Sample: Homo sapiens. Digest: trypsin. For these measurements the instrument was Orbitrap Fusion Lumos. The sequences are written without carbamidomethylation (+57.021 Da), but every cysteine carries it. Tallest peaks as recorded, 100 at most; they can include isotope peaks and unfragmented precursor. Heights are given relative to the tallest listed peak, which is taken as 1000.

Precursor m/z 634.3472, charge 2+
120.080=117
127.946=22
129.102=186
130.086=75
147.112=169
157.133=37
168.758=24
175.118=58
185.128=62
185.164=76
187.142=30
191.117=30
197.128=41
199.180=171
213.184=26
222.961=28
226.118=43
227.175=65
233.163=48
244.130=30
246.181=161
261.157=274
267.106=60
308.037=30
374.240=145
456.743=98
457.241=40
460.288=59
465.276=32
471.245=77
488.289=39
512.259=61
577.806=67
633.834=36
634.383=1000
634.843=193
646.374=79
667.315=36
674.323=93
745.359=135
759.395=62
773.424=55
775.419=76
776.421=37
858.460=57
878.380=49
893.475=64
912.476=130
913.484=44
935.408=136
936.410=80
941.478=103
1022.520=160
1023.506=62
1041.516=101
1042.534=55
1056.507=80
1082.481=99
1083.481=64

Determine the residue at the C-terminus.
Lysine (K).

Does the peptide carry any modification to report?
No.

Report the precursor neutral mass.
1266.680 Da, which is the difference m/z − 1.00728 multiplied by 2.

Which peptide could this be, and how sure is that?
* LLEHESLAEVK (99%)

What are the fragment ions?
129.10 (y1-H2O); 130.09 (y1-NH3); 147.11 (y1); 199.18 (a2); 227.18 (b2); 246.18 (y2); 456.74 (y8(2+)); 457.24 (y8(2+) isotope); 512.26 (y9-H2O(2+)); 577.81 (y10(2+)); 646.37 (y6); 775.42 (y7); 776.42 (y7 isotope); 893.48 (b8); 912.48 (y8); 913.48 (y8 isotope); 1022.52 (b9); 1023.51 (y9-H2O); 1041.52 (y9)

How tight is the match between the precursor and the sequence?
Theoretical m/z 634.3483; mass error -1.7 ppm.

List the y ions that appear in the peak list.
y1, y2, y6, y7, y8, y9 and y10.